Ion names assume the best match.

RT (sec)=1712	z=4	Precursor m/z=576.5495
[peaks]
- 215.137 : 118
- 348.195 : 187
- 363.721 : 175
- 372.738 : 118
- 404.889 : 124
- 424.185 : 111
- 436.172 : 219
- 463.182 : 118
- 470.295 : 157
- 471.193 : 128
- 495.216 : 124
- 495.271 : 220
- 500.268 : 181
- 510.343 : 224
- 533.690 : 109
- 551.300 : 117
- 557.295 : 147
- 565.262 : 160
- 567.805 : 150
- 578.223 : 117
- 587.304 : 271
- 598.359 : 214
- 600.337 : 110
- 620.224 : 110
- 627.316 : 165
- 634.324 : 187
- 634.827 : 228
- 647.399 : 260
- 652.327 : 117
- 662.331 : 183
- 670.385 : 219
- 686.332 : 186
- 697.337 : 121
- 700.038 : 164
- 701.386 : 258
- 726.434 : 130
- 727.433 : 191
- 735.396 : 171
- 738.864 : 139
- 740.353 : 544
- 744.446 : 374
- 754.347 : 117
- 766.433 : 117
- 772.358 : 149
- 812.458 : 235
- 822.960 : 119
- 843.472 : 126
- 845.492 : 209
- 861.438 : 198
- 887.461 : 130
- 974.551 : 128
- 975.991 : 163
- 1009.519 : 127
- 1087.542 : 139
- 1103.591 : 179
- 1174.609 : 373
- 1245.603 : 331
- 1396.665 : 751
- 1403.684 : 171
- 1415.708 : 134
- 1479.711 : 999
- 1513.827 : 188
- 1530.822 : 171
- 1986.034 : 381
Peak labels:
510.343,y4
647.399,y5 +H
744.446,y6 +P
845.492,y7 +T
974.551,y8 +E
1103.591,y9 +E
1174.609,y10 +A
701.386,y12(2+) +KV
1530.822,y13 +E
1986.034,y18
727.433,y6-NH3
1513.827,y13-NH3
470.295,IEKV internal
500.268,EIEK internal
Likeliest peptide: STEGGVEIEKVAEETPHLIHK [99%]
Theoretical neutral mass: 2302.1805 Da; Precursor error: -5.0 ppm; Matched intensity: 25%; Backbone bonds with an ion: 10 of 20; Protein match: Succinate--CoA ligase [ADP-forming] subunit beta (sucC, P0A838); Residues: 126-146; Taxon: Escherichia coli; Peptide ends: one end was not made by the enzyme; Stretches of unproven order: S1-E3, G4-I8, K10-V11, L18-K21

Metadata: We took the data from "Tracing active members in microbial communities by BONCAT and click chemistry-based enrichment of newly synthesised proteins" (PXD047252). Species listed for the study: Saccharomyces cerevisiae and Escherichia coli str. K-12 substr. W3110. Conditions of this sample: extract: newly synthesised protein eluate (amino acid-blocked streptavidin beads). The proteins had been digested by trypsin. The data come from Bruker Daltonics timsTOF series.